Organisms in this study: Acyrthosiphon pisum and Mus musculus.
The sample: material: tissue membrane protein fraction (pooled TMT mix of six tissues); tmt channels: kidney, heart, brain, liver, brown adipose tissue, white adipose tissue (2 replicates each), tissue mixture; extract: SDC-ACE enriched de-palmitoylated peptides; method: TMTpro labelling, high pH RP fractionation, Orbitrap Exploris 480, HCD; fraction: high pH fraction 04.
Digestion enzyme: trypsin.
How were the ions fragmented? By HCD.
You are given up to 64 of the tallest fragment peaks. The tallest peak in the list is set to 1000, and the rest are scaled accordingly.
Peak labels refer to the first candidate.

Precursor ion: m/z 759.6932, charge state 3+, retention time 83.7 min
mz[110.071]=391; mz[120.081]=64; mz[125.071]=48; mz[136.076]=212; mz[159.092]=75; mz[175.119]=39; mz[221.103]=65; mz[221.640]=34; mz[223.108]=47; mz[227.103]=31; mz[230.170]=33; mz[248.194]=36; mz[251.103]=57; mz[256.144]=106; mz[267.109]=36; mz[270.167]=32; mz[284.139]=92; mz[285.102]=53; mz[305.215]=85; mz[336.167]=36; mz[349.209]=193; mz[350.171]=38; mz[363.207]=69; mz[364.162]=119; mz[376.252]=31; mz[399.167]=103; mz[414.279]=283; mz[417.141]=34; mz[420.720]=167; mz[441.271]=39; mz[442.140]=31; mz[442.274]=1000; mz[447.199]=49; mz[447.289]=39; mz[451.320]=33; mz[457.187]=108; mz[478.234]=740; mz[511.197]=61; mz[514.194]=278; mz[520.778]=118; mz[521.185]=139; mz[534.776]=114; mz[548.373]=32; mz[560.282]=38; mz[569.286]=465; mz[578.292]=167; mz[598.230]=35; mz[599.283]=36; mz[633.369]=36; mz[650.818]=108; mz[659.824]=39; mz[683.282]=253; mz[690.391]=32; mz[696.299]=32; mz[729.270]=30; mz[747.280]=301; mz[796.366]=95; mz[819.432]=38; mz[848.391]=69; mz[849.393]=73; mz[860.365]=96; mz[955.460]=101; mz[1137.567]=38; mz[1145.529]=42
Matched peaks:
| m/z | ion |
|---|---|
| 521.185 | y4 |
| 747.280 | y6 |
| 860.365 | y7 |
| 442.274 | b1 |
| 221.640 | b1^2 |
| 270.167 | b2^2 |
| 363.207 | b3^2 |
| 420.720 | b4^2 |
| 955.460 | b5 |
| 478.234 | b5^2 |
| 534.776 | b6^2 |
| 578.292 | b7^2 |
| 659.824 | b8^2 |
| 457.187 | y4-CH4SO |
| 683.282 | y6-CH4SO |
| 729.270 | y6-H2O |
| 796.366 | y7-CH4SO |
| 1145.529 | y10-CH4SO |
| 1137.567 | b7-H2O |
| 569.286 | b7-H2O^2 |
| 650.818 | b8-H2O^2 |
| 414.279 | a1 |
| 223.108 | internal SY-CO |
| 227.103 | internal PE |
| 251.103 | internal SY |
| 256.144 | internal PW-CO |
| 267.109 | internal EH |
| 284.139 | internal PW |
| 285.102 | internal HM[+15.9949] |
| 350.171 | internal SYV |
| 364.162 | internal PEH |
| 399.167 | internal PWD |
| 417.141 | internal WDD |
| 511.197 | internal PEHM[+15.9949] |
| 514.194 | internal PWDD |
| 598.230 | internal PEHM[+15.9949]S |
| 110.071 | imm H |
| 136.076 | imm Y |
| 159.092 | imm W |
| 305.215 | tag ion |
Peptide call: [+304.2071]-HPWDDISYVLPEHM[+15.9949]SM
Match confidence: 90%
Close rivals: [+304.2071]-HPWDDISYVLPEHMSM[+15.9949] (10%)
Same sequence; the site is what is uncertain.
Chemical formula: C96[13C]7H150N22[15N]2O30S2; Explained intensity: 83%; Backbone bonds with an ion: 11 of 15; Observed mass: 2276.058 Da